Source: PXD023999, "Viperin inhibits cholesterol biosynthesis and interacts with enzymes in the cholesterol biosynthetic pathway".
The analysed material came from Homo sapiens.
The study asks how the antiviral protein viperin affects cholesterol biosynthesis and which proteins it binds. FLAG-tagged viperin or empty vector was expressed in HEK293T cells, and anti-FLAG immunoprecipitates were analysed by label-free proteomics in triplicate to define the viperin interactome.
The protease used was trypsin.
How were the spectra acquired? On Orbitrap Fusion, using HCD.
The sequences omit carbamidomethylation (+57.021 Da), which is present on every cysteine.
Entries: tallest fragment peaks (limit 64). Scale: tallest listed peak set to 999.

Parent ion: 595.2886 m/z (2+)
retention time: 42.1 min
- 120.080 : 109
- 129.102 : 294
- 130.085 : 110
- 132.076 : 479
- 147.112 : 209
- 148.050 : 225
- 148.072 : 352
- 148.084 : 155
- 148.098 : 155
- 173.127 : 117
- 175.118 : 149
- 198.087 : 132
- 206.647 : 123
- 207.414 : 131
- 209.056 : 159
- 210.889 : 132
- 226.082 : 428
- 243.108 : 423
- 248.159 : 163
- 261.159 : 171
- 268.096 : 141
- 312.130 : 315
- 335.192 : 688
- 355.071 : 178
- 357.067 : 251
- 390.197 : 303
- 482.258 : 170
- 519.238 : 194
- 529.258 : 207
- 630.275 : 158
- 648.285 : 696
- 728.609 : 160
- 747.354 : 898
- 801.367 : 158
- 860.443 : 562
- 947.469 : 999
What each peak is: y1 +K at 147.112 | y3 +NE at 390.197 | y4 +E at 519.238 | y5 +E at 648.285 | y6 +V at 747.354 | y7 +L at 860.443 | y8 +S at 947.469 | b2 +NQ at 243.108 | y1-H2O at 129.102 | y1-NH3 at 130.085 | y5-H2O at 630.275 | y9-H2O++ at 529.258 | b2-NH3 at 226.082 | b3-H2O at 312.130
Best candidate: NQSLVEENEK (prob. 99%)
Calculated mass: 1188.5622 Da
Intensity explained: 56%
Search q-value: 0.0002
Precursor neutral mass: 1188.563 Da
Residues whose order the peaks leave open: N1-Q2, N8-E9